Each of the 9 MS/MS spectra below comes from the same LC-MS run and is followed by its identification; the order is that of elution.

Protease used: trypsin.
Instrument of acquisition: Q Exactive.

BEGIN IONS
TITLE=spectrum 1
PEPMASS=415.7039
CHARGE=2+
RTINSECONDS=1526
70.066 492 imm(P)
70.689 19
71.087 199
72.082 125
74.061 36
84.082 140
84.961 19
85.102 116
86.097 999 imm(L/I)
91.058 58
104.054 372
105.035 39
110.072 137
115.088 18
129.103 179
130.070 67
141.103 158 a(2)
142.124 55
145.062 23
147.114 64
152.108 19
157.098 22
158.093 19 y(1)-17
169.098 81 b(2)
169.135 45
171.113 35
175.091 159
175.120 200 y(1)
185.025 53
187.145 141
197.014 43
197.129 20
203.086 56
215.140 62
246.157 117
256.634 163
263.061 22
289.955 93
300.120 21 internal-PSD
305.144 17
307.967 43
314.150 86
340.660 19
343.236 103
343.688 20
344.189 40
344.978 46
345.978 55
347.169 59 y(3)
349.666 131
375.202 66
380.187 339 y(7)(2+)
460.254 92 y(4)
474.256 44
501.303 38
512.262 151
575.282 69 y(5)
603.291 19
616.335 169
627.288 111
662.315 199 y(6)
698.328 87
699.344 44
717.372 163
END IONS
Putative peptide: APSDLGDR
Certainty: high
Theoretical neutral mass: 829.3930 Da; Precursor error: +0.3 ppm; Explained intensity: 40%; Order not fixed by the main ion series: G6-D7

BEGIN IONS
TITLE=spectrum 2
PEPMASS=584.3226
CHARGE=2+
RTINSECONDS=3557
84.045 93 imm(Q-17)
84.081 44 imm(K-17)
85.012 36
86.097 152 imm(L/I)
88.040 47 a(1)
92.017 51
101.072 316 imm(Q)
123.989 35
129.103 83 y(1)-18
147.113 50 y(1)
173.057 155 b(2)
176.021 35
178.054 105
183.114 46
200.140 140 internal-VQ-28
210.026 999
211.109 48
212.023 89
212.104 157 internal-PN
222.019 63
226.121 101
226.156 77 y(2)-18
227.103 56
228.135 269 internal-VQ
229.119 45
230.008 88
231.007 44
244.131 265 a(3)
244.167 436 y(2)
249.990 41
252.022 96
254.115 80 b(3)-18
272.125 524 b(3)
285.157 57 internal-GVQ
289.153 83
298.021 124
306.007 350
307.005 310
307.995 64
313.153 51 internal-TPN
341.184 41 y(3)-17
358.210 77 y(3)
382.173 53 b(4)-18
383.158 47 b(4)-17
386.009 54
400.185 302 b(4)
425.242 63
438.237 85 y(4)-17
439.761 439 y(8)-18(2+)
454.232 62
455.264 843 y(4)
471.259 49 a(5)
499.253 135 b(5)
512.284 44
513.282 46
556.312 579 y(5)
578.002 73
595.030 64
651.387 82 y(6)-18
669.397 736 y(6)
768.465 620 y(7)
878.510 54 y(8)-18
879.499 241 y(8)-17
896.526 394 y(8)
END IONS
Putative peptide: DGVQVITPNPK
Certainty: high
Theoretical neutral mass: 1166.6295 Da; Precursor error: +0.9 ppm; Explained intensity: 70%; Order not fixed by the main ion series: D1-G2

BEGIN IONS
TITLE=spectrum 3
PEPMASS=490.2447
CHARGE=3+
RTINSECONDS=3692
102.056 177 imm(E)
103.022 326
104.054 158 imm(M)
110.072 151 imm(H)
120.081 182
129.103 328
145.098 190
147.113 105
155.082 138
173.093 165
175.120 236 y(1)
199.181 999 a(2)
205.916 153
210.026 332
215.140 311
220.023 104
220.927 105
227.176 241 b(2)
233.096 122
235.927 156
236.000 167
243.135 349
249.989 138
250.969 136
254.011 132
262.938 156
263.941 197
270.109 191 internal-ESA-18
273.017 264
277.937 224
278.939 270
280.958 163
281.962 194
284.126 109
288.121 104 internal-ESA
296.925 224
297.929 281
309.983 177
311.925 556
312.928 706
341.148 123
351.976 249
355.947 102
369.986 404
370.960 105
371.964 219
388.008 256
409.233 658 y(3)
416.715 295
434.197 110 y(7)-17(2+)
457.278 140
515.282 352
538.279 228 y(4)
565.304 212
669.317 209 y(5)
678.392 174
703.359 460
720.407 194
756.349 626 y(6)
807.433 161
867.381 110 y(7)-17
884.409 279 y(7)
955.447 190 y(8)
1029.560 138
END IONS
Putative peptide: LIESAAQSMEPHR
Certainty: high
Theoretical neutral mass: 1467.7140 Da; Precursor error: -1.2 ppm; Explained intensity: 30%; Order not fixed by the main ion series: E3-A5, P11-H12

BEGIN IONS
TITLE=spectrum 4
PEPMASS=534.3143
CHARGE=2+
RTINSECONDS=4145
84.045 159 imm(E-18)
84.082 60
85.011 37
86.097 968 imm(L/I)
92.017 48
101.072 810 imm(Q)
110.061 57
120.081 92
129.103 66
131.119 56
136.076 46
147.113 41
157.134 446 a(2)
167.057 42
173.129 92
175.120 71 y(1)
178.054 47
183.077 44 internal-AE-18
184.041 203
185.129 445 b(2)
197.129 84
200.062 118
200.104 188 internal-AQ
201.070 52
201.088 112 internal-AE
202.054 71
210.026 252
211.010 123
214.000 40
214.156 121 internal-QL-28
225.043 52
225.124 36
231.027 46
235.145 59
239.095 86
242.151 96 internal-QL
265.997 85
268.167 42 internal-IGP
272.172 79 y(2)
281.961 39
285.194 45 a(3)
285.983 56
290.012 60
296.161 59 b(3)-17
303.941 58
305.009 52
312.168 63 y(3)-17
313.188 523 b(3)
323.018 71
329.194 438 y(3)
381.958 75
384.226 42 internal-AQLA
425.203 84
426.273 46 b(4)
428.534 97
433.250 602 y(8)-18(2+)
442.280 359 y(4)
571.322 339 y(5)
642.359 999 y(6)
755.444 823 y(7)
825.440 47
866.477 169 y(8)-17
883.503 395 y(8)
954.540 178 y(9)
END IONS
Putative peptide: LAQLAEIGPR
Certainty: high
Theoretical neutral mass: 1066.6135 Da; Precursor error: +0.5 ppm; Explained intensity: 77%; Order not fixed by the main ion series: none

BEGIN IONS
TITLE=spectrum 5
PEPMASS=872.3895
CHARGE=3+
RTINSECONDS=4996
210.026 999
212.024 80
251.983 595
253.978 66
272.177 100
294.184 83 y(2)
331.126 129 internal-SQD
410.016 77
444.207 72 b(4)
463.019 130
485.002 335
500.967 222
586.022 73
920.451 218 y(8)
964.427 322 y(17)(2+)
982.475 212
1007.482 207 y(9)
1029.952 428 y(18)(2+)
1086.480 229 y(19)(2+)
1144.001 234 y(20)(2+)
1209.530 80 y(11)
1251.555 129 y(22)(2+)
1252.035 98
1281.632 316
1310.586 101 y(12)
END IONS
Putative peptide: LSQDLMYSTEHTSDSPANETNFK
Certainty: fairly high
Theoretical neutral mass: 2614.1493 Da; Precursor error: -1.0 ppm; Explained intensity: 40%; Order not fixed by the main ion series: S2-Q3, Y7-H11, S13-D14, P16-N21, F22-K23

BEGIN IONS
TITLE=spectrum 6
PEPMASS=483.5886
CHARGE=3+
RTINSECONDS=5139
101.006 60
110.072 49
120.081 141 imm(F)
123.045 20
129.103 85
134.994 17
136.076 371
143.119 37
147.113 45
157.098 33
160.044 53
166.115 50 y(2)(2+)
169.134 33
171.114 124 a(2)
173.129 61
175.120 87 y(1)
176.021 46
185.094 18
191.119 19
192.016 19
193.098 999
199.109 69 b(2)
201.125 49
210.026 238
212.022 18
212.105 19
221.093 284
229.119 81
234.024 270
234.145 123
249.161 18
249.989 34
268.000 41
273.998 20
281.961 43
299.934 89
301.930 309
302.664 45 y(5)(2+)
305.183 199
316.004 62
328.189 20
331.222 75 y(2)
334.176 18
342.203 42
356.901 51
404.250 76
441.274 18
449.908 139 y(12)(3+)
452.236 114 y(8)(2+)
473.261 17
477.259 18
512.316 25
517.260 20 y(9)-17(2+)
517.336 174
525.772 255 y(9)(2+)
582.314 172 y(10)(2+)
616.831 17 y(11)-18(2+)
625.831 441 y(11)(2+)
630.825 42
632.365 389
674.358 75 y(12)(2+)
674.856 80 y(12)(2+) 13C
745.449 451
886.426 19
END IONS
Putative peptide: TPSLFGIETGDRR
Certainty: high
Theoretical neutral mass: 1447.7419 Da; Precursor error: +1.4 ppm; Explained intensity: 27%; Order not fixed by the main ion series: G6-E8, T9-D11
Probable second peptide in the scan: GYLDLVASK [z=2] - 147.113 y(1), 221.093 b(2), 234.145 y(2), 305.183 y(3), 334.176 b(3), 404.250 y(4), 517.336 y(5), 632.365 y(6), 745.449 y(7)

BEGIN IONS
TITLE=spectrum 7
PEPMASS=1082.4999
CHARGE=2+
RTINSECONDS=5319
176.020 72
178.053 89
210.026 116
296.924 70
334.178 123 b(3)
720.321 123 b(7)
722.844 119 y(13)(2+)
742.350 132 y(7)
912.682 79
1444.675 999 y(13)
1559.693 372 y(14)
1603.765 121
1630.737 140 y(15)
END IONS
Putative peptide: LGYAEADPTFDIEGNDTAHK
Certainty: fairly high
Theoretical neutral mass: 2162.9756 Da; Precursor error: +4.4 ppm; Explained intensity: 79%; Order not fixed by the main ion series: L1-Y3, A4-E5, P8-E13, G14-K20

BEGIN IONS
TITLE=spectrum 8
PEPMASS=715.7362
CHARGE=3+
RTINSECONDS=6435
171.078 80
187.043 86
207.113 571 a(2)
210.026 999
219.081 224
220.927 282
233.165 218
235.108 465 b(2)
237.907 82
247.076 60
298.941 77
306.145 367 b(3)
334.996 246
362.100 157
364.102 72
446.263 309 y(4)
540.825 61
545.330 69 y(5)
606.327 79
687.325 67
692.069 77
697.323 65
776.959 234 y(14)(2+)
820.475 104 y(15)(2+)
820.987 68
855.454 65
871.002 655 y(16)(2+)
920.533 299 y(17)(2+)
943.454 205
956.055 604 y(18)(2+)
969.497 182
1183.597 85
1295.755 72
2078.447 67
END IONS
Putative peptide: AYAVTSPARLDVLKDVPTTK
Certainty: fairly high
Theoretical neutral mass: 2144.1841 Da; Precursor error: +1.2 ppm; Explained intensity: 50%; Order not fixed by the main ion series: A1-Y2, P7-D15, P17-K20

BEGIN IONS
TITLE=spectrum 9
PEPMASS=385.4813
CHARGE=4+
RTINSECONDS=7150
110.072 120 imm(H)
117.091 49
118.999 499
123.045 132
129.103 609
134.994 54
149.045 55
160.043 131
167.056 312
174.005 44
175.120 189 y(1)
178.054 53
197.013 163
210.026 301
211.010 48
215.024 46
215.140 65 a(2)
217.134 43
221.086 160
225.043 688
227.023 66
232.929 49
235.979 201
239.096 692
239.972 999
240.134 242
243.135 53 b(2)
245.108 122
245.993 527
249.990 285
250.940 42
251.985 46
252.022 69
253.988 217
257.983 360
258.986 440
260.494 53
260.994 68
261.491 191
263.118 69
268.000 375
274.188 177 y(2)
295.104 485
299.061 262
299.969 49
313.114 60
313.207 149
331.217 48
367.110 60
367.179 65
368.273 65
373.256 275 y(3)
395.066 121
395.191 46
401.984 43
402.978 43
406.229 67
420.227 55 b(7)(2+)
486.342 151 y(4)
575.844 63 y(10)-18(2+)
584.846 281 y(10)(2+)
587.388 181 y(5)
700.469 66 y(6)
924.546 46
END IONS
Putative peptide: IEKPFSHLTIVVR
Certainty: fairly high
Theoretical neutral mass: 1537.8980 Da; Precursor error: -1.3 ppm; Explained intensity: 14%; Order not fixed by the main ion series: I1-E2, P4-H7